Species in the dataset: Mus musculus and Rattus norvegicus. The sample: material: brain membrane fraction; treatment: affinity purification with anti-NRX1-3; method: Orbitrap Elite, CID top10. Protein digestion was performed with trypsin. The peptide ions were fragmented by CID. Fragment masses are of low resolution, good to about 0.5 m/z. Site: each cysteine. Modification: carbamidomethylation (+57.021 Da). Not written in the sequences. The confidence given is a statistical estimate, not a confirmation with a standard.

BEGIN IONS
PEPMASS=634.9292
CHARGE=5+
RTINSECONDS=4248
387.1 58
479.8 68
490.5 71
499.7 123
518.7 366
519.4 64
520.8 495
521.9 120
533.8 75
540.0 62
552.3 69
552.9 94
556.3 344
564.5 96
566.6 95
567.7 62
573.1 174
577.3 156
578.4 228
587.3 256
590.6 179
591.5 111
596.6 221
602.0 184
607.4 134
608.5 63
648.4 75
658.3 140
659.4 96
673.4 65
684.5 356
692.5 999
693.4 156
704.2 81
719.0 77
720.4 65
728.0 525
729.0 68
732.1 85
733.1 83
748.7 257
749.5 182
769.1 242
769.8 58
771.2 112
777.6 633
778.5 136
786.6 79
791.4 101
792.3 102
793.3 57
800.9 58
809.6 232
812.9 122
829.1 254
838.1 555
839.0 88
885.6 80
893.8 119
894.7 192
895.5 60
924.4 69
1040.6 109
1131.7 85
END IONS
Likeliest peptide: SHQDSHPLASLPLLGYSLTIPSESENIHK
Confidence: strong
PTMs: none | Calculated monoisotopic mass: 3169.6044 Da | Precursor error: +1.6 ppm | Intensity explained: 48% | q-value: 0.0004 | Order taken from the database: S1-L11, P12-L13, L18-T19, P21-K29
Annotation: 518.7: b15+++, 520.8: y9++, 577.3: y10++, 587.3: b11++, 684.5: y12++, 692.5: b13++ or b6, 728.0: y13++, 748.7: b14++, 771.2: b7-H2O, 777.6: b15++, 809.6: y14++, 838.1: y15++, 894.7: y16++, 1040.6: y9